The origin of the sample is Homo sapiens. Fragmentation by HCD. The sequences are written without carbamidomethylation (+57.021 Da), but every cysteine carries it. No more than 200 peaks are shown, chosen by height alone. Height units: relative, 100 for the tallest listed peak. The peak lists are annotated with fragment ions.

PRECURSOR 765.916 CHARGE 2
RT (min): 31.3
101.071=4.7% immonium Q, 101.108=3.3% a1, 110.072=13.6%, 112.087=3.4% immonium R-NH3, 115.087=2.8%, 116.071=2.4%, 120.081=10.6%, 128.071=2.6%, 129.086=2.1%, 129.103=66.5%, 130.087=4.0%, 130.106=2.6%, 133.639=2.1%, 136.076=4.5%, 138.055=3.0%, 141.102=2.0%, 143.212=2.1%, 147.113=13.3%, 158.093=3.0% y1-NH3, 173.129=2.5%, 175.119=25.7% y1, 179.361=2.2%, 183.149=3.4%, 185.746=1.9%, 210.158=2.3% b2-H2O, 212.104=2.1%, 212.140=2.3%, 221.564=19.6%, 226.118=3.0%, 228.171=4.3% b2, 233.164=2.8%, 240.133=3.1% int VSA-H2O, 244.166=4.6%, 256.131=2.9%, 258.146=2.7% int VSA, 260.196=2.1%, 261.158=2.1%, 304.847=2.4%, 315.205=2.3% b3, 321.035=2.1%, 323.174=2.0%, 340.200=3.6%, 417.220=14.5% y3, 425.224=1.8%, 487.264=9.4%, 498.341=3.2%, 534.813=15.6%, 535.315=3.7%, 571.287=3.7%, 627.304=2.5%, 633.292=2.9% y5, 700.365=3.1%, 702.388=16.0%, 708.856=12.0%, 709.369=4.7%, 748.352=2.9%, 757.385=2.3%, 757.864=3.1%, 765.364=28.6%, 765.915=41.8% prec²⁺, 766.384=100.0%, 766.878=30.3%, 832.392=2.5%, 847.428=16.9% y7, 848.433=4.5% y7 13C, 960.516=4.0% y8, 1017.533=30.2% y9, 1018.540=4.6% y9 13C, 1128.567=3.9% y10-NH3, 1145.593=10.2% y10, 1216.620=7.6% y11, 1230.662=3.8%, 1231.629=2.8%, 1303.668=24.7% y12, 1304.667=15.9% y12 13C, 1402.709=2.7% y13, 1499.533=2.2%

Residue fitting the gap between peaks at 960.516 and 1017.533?
The observed gap, 57.017, agrees with the residue mass of glycine (G), 57.021.

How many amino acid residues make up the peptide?
Peptide length = 14 residues.

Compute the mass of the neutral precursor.
(m/z − 1.00728) × 2 = 1529.817 Da.

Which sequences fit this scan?
KVSAQGITLTDNQR, probability 0.99

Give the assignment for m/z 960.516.
The ion y8 gives the peak at m/z 960.516; it corresponds to the last 8 residues (ITLTDNQR), charge 1+.

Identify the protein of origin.
Tensin-1 (TNS1, Q9HBL0), residues 1744 to 1757; it is shared, with other genes numbering 2.